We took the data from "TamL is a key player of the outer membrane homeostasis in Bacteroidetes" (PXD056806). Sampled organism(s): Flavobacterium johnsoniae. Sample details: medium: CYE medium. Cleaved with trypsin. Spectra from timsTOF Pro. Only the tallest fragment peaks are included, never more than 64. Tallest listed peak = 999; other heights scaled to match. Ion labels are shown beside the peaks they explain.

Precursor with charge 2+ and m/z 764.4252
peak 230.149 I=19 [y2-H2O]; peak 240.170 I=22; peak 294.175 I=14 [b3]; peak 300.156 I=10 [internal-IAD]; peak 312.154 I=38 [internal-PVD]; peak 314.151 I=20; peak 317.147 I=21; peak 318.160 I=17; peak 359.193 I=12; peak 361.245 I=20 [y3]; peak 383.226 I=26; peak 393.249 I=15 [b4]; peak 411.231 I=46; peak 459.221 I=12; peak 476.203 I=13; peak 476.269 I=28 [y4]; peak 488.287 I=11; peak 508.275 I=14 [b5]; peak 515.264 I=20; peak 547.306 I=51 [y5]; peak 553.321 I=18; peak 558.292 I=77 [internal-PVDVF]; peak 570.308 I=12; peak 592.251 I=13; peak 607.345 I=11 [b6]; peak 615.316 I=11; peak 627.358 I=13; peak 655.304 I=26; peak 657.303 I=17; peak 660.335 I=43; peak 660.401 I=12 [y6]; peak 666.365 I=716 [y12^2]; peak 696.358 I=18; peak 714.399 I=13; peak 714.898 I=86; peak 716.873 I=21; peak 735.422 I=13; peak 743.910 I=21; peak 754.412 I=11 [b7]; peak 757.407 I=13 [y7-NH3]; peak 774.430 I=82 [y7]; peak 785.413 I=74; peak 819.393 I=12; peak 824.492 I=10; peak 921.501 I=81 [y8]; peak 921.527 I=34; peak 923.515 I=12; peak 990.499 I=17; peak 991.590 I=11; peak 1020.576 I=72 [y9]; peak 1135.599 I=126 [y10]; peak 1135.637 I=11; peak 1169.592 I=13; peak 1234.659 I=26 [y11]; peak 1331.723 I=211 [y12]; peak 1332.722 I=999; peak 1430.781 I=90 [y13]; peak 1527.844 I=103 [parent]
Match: PVPVDVFNIADITK
Match probability: 0.99
Chemical formula: C71H114N16O21
Calculated mass: 1526.8344 Da
Error: +0.9 ppm
Share of listed intensity explained: 51%
Backbone bonds with an ion: 11 of 13
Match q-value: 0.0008
Measured neutral mass: 1526.836 Da
Residues whose order the peaks leave open: I12-K14